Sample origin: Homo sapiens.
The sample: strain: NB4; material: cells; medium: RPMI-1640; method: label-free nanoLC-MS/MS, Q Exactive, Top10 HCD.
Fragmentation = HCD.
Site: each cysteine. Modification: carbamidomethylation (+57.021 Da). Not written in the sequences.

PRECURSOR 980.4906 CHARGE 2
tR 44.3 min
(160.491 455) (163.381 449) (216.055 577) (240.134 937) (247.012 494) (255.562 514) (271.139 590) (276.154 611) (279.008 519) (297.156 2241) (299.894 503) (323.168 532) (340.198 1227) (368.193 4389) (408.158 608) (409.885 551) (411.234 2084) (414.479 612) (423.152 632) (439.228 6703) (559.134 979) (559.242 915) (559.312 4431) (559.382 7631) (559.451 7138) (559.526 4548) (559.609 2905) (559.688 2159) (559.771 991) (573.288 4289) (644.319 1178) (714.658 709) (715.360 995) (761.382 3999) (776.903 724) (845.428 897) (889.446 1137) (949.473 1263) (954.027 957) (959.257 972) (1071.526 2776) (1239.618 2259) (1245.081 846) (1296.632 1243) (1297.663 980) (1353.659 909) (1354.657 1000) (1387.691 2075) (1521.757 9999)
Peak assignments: 276.154 is y2, 573.288 is y5, 644.319 is y6, 715.360 is y7, 1071.526 is y11, 1239.618 is y13, 1296.632 is y14, 1353.659 is y15, 1521.757 is y17, 761.382 is y17++, 240.134 is b3, 297.156 is b4, 368.193 is b5, 439.228 is b6, 889.446 is b12, 1387.691 is b18, 340.198 is a5, 411.234 is a6, 271.139 is internal AAGA, 323.168 is internal GPAP, 1354.657 is y15 M+1
Putative peptide: PAAGAAPAGGPAPSTAAAPAEEK (99%)
Elemental formula: C84H134N24O30
Intensity explained: 53%
Bonds covered: 12 of 22
From protein: Large ribosomal subunit protein P1 (RPLP1, P05386)
Residues: 70-92
Protein's organism: Homo sapiens
Observed mass: 1958.967 Da
Order not shown by the fragments: P1-A3, P7-A8, P11-A12, P13-A16, P19-E21, E22-K23